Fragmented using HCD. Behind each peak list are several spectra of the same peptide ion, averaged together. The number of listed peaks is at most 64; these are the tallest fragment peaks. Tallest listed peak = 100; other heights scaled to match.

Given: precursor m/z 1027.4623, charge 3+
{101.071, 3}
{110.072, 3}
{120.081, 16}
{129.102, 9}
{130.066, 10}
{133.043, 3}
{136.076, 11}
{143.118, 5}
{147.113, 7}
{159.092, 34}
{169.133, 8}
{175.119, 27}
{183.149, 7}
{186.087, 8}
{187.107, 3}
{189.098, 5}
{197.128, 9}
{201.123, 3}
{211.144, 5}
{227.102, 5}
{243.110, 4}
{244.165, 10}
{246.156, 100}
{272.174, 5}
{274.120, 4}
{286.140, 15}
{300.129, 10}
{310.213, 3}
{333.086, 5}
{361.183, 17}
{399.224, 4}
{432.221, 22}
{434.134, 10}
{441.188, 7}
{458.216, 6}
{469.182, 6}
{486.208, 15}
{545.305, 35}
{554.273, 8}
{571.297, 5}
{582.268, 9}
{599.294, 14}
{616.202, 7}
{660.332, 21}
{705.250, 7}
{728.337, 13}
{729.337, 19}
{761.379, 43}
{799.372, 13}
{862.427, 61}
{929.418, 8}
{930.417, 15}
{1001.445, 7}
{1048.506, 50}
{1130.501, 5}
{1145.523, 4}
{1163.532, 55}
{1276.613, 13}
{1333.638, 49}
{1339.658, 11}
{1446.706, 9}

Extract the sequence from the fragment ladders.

The precursor m/z of 1027.4623 at charge 3+ translates to a neutral mass of 3079.365 Da.

y series, read from the C-terminus, beginning at water plus a proton (19.018):
y1 175.119: +156.101 = R
y2 246.156: +71.037 = A
y3 361.183: +115.027 = D
y4 432.221: +71.038 = A
y5 545.305: +113.084 = L/I
y6 660.332: +115.027 = D
y7 761.379: +101.047 = T
y8 862.427: +101.048 = T
y9 1048.506: +186.079 = W
y10 1163.532: +115.026 = D
y11 1276.613: +113.081 = L/I
y12 1333.638: +57.025 = G
The whole peptide (MH+) lies 1746.73 above the last y ion, matching an unassigned stretch

b ladder from the N-terminus, baseline proton = 1.007:
b(n) 300.129: +299.122 = an unassigned stretch
b(n) 486.208: +186.079 = W
b(n) 599.294: +113.086 = L/I
b(n) 728.337: +129.043 = E
b(n) 799.372: +71.035 = A
b(n) 930.417: +131.045 = M
b(n) 1001.445: +71.028 = A
b(n) 1130.501: +129.056 = E

Across the two ladders, b 1130.501 to the complement of y 1333.638: 617.24 = an unassigned stretch

From these steps alone: (299.122 Da)WLEAMAE(617.24 Da)GLDWTTDLADAR. Read L as L or I.

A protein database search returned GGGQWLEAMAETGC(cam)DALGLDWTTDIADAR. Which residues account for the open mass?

GGGQ weighs 299.123, for the gap of 299.122.
TGC(cam)DAL weighs 617.248, for the gap of 617.24.
Total: 3079.365 Da calculated, 3079.365 Da from the precursor.

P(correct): 99%
Marked peaks:
ion	m/z
Q immonium	101.071
C(cam) immonium	133.043
W immonium	159.092
y1	175.119
internal GQ	186.087
internal GGQ	243.110
y2	246.156
internal AMA	274.120
internal GLD	286.140
b4	300.129
internal GC(cam)D	333.086
y3	361.183
internal LGLD	399.224
y4	432.221
internal TGC(cam)D	434.134
a5	458.216
b5-NH3	469.182
b5	486.208
y5	545.305
a6	571.297
y10++	582.268
b6	599.294
y6	660.332
b7	728.337
y7	761.379
b8	799.372
y8	862.427
b9	930.417
b10	1001.445
y9	1048.506
b11	1130.501
y10-H2O	1145.523
y10	1163.532
y11	1276.613
y12	1333.638